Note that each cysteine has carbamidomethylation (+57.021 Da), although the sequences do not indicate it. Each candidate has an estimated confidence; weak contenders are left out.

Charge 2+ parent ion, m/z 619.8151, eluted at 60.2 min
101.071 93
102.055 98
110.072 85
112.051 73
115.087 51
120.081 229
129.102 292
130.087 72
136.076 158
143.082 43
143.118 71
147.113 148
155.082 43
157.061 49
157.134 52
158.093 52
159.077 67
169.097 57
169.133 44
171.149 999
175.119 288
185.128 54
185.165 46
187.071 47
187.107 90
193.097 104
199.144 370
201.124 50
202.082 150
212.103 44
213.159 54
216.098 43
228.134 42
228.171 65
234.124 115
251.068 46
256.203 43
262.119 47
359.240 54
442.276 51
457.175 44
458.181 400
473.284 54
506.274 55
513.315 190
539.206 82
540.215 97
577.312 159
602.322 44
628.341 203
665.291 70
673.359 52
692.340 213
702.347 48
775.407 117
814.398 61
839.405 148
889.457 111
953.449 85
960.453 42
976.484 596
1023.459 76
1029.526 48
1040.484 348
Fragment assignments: 120.08: Imm-F, 158.09: y(1)-NH3, 171.15: a(2), 175.12: y(1), 199.14: b(2), 359.24: y(3), 442.28: y(4)-CH4SO, 506.27: y(4), 513.32: y(5)-CH4SO, 577.31: y(5), 628.34: y(6)-CH4SO, 692.34: y(6), 775.41: y(7)-CH4SO, 839.41: y(7), 889.46: y(8)-CH4SO, 953.45: y(8), 976.48: y(9)-CH4SO, 1023.46: y(9)-NH3, 1040.48: y(9)
Sequence: VVSNFDAM[Oxidation]ALR, confident
Molecular formula: C53H87N15O17S
Theoretical neutral mass: 1237.6125 Da
Mass error: +2.5 ppm
Share of listed intensity explained: 55%
Bond coverage: 8 of 10
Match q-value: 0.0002
From protein: RNA helicase (D9Q98_005469, A0A9D4TM52)
Observed mass: 1237.616 Da
Stretches of unproven order: A9-L10

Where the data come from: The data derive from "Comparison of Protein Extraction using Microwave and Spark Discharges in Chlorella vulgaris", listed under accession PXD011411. Species sampled: Chlorella vulgaris. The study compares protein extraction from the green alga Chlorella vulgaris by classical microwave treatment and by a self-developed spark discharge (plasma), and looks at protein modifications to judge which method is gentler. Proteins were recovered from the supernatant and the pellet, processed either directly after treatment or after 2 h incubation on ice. Sample conditions: material: whole cells; treatment: spark discharge; extract: pellet; time: directly processed. Protein cleavage by trypsin. The measurements used Q Exactive as the mass spectrometer and HCD for fragmentation.